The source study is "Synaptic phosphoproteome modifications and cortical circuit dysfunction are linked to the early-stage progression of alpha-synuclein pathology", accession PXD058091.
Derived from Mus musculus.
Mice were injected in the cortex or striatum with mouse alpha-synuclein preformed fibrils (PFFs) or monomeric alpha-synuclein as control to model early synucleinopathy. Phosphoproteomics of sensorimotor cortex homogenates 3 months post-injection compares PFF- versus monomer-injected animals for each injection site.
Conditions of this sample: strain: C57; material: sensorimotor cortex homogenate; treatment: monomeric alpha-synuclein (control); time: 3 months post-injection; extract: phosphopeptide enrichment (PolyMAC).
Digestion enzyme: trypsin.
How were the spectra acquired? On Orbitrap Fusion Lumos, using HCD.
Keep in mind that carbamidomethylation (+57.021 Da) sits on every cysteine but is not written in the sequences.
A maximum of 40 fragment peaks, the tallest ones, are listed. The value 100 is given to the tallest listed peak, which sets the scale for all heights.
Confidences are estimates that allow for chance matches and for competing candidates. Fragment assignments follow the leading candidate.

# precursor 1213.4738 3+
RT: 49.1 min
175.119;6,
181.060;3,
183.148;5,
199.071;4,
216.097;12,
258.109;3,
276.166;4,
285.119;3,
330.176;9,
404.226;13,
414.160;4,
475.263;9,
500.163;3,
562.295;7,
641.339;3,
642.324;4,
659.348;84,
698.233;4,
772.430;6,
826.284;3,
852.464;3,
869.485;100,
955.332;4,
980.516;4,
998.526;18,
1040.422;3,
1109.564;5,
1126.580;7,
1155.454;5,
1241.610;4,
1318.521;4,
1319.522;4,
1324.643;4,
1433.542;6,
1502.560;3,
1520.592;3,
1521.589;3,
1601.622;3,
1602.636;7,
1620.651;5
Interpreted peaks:
175.119 → y(1) +R
276.166 → y(2) +T
404.226 → y(4) +GA
475.263 → y(5) +A
562.295 → y(6) +S
659.348 → y(7) +P
330.176 → y(7)²⁺
772.430 → y(8) +L
869.485 → y(9) +P
998.526 → y(10) +E
1126.580 → y(11) +Q
1241.610 → y(12) +D
216.097 → b(2) +SQ
1040.422 → b(9)
1155.454 → b(10) +D
1318.521 → b(11) +Y
1433.542 → b(12) +D
1520.592 → b(13) +S
641.339 → y(7)-H2O
642.324 → y(7)-NH3
852.464 → y(9)-NH3
980.516 → y(10)-H2O
1109.564 → y(11)-NH3
1324.643 → y(13)-H3PO4
1319.522 → y(24)-H3PO4²⁺
199.071 → b(2)-NH3
285.119 → b(3)-H2O
414.160 → b(4)-H2O
1502.560 → b(13)-H2O
1601.622 → b(14)-H2O
258.109 → int. QE
1521.589 → b(13) M+1
ID: SQSELDDQHDYDSVAS(ph)DEDT(ph)DQEPLPSAGATR
Probability: 55%
Other contenders: SQSELDDQHDYDS(ph)VASDEDT(ph)DQEPLPSAGATR (20%); SQSELDDQHDYDS(ph)VAS(ph)DEDTDQEPLPSAGATR (20%)
Taxon: Mus musculus
Observed mass: 3637.400 Da